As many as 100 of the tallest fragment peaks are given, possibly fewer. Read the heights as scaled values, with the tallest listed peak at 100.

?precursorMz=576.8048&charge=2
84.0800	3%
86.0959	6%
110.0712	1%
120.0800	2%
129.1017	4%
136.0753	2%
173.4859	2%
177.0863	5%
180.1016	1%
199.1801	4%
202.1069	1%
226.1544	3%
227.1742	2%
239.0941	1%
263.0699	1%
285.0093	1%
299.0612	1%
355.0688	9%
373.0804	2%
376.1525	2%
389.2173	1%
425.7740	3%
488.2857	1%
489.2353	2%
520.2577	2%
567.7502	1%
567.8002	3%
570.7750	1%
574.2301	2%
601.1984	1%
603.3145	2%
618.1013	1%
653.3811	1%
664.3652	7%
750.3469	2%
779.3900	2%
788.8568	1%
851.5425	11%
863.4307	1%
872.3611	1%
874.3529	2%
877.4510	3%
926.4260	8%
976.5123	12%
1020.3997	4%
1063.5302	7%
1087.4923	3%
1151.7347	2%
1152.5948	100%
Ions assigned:
m/z 177.0863: y2
m/z 664.3652: y6
m/z 779.3900: y7
m/z 926.4260: y8
m/z 520.2577: y9++
m/z 227.1742: b2
m/z 489.2353: b4
m/z 877.4510: b7
m/z 976.5123: b8
m/z 199.1801: a2
m/z 567.8002: precursor-H2O++
m/z 1152.5948: precursor
m/z 376.1525: internal-LM[+15.9949]D
m/z 389.2173: internal-PKY
m/z 488.2857: internal-PKYV
m/z 84.0800: imm. K-NH3
m/z 86.0959: imm. L/I
m/z 136.0753: imm. Y
Proposed peptide: ILM[+15.9949]DPKYVSA - secure, 99%
PTMs: oxidation on M3
Chemical formula: C52H85N11O16S
Matched intensity: 69%
Source protein: Msx2-interacting protein (SPEN, Q96T58)
Organism: Homo sapiens
Observed mass: 1151.595 Da
Order not shown by the fragments: P5-Y7, S9-A10

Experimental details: Species: Homo sapiens. Recorded for this sample: run type: fraction series; strain: SK-N-MC expressing HLA-A*02:01; material: cells; health: Ewing sarcoma; treatment: untreated; extract: HLA class I peptides (bb7.2 immunoprecipitation); fraction: 9. Sample preparation did not include digestion with a protease. The peptides were measured on Orbitrap Fusion.